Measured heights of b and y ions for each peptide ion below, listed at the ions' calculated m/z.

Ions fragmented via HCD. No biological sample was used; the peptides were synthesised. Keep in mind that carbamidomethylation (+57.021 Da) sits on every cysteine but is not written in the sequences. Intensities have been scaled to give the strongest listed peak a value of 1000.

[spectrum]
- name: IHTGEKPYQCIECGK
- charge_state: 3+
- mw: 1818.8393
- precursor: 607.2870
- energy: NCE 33
mz | relative abundance | Ion
147.113 | 108 | y1
204.134 | 156 | y2
251.150 | 1000 | b2
352.198 | 110 | b3
364.165 | 324 | y3
463.740 | 13 | b8(2+)
493.208 | 160 | y4
538.262 | 41 | b5
577.752 | 108 | y9(2+)
606.292 | 92 | y5
641.800 | 111 | y10(2+)
706.321 | 16 | y11(2+)
728.848 | 20 | b12(2+)
734.832 | 132 | y12(2+)
766.322 | 189 | y6
785.355 | 567 | y13(2+)
853.885 | 41 | y14(2+)
894.381 | 86 | y7
1057.444 | 58 | y8
1154.497 | 455 | y9

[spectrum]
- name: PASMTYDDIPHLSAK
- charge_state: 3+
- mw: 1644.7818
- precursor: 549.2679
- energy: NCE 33
mz | relative abundance | Ion
147.113 | 107 | y1
169.097 | 252 | b2
218.150 | 44 | y2
256.129 | 183 | b3
278.166 | 69 | y5(2+)
305.182 | 134 | y3
326.692 | 460 | y6(2+)
383.235 | 52 | y7(2+)
387.170 | 86 | b4
418.266 | 192 | y4
440.748 | 13 | y8(2+)
498.261 | 20 | y9(2+)
555.325 | 152 | y5
579.793 | 37 | y10(2+)
614.769 | 20 | b11(2+)
630.317 | 59 | y11(2+)
651.281 | 36 | b6
652.378 | 1000 | y6
695.837 | 18 | y12(2+)
714.827 | 6 | b13(2+)
739.353 | 20 | y13(2+)
765.462 | 73 | y7
766.308 | 58 | b7
880.489 | 75 | y8
881.335 | 235 | b8
994.419 | 18 | b9
995.516 | 138 | y9
1158.579 | 100 | y10
1259.627 | 60 | y11

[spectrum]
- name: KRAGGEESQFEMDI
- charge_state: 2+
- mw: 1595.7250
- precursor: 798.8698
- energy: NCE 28
mz | relative abundance | Ion
132.102 | 46 | y1
247.129 | 230 | y2
285.203 | 32 | b2
378.169 | 124 | y3
472.233 | 135 | b9(2+)
507.212 | 42 | y4
545.767 | 213 | b10(2+)
599.326 | 72 | b6
610.289 | 770 | b11(2+)
675.809 | 376 | b12(2+)
728.369 | 132 | b7
733.322 | 1000 | b13(2+)
815.401 | 49 | b8
943.459 | 246 | b9
1090.528 | 185 | b10
1219.570 | 249 | b11
1350.611 | 62 | b12